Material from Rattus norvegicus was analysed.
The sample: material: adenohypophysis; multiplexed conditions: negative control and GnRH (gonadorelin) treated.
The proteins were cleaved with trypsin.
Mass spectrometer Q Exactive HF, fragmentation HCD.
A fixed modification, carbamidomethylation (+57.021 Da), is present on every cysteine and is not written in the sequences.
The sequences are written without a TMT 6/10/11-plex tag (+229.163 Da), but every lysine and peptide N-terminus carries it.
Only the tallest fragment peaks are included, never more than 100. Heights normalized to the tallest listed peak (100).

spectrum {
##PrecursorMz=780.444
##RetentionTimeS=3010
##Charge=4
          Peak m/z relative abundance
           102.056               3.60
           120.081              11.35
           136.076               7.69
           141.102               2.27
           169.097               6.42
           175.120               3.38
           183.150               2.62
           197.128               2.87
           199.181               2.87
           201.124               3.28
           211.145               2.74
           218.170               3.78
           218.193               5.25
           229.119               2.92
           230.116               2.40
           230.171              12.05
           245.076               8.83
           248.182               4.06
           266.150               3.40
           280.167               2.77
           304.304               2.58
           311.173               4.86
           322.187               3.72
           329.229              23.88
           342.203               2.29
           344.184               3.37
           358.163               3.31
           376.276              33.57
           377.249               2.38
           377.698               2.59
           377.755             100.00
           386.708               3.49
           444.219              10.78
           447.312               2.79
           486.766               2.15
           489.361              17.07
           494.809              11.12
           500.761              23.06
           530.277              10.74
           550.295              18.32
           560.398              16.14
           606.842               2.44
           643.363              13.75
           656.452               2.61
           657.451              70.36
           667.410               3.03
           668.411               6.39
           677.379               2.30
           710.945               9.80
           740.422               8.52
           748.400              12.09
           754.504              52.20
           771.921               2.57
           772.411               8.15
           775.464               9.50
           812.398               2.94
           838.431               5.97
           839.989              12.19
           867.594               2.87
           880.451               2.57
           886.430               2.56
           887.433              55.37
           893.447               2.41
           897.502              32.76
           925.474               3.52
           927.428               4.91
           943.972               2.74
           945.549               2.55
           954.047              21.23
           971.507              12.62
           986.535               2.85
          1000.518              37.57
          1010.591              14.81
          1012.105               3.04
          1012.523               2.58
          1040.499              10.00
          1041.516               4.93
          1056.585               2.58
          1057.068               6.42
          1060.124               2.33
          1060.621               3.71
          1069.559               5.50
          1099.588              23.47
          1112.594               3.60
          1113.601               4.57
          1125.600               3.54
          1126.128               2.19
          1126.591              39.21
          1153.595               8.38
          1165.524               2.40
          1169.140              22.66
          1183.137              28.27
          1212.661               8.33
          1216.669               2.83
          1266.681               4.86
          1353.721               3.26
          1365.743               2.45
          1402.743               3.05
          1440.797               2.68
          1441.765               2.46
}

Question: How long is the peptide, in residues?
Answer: It has 24 residues.

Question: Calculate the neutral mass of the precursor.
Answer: 3117.747 Da, found by subtracting 1.00728 from the m/z and multiplying the difference by 4.

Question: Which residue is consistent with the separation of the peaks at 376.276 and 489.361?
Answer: The gap comes to 113.085. The residue that fits is leucine or isoleucine (L/I), residue mass 113.084.

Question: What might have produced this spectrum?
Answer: GNEIEDLVLLDEESRPVNLPPALK (very high)

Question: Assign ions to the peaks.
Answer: immonium E at 102.056, int PA-CO at 141.102, int PA at 169.097, int LP-CO at 183.150, int PV at 197.128, int DL-CO at 201.124, int LP at 211.145, int DL at 229.119, cleaved tag at 230.171, int ED at 245.076, int PPA at 266.150, int PVN at 311.173, y4²⁺ at 329.229, int LLD at 342.203, int IED at 358.163, y1 at 376.276, y5²⁺ at 377.755, y2 at 489.361, b3 at 530.277, y3 at 560.398, b4 at 643.363, y4 at 657.451, y11²⁺ at 710.945, y5 at 754.504, b5 at 772.411, y12²⁺ at 775.464, y13²⁺ at 839.989, y6 at 867.594, b6 at 887.433, y14²⁺ at 897.502, y15²⁺ at 954.047, b15²⁺ at 971.507, b7 at 1000.518, y16²⁺ at 1010.591, y17²⁺ at 1060.124, y17²⁺ iso1 at 1060.621, b17²⁺ at 1069.559, b8 at 1099.588, b18²⁺ at 1126.591, b19²⁺ at 1183.137, b9 at 1212.661, b11 at 1440.797